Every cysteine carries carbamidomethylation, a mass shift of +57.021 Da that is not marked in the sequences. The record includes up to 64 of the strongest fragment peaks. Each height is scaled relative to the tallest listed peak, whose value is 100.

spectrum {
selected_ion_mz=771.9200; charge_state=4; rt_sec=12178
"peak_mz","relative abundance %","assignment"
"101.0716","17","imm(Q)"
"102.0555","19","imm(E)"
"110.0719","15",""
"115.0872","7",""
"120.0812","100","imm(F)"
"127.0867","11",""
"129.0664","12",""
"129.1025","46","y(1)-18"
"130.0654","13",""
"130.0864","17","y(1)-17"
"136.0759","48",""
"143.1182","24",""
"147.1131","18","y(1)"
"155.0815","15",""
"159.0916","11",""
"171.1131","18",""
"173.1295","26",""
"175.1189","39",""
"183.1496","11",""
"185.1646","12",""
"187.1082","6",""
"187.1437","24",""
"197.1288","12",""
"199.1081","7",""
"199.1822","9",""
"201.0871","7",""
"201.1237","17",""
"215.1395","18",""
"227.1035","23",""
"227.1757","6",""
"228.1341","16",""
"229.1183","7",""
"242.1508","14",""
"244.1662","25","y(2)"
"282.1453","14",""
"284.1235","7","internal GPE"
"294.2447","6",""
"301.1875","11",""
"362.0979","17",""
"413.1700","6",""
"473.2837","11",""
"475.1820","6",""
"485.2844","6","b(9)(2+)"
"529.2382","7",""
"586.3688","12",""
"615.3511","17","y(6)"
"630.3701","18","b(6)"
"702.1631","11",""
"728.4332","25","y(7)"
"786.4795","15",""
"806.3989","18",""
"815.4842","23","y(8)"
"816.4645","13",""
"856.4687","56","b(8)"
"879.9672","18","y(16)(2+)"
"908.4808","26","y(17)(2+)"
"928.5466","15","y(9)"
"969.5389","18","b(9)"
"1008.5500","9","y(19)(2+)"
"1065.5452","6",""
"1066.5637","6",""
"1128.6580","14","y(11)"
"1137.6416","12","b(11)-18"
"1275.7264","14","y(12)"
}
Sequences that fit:
#1 ARVVFGPELVSLGPEEQFTVLSLSAGRPK at M+1: 90%
Mods: none; Monoisotopic mass: 3082.6815 Da; Share of listed intensity explained: 47%; From protein: Major vault protein (MVP, Q14764); Protein positions: 478-506; Organism: Homo sapiens; Precursor neutral mass: 3083.651 Da (M+1 peak); Residues the ladder does not order: A1-G6, P7-E8, S11-L12, P14-Q17, T19-V20, S24-R27

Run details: The sample derives from Homo sapiens. Conditions of this sample: material: peripheral blood mononuclear cells; treatment: untreated control; extract: cytoplasmic proteins; method: LC-MS/MS, Q Exactive. The peptides come from proteins digested with trypsin. The data were collected using HCD fragmentation.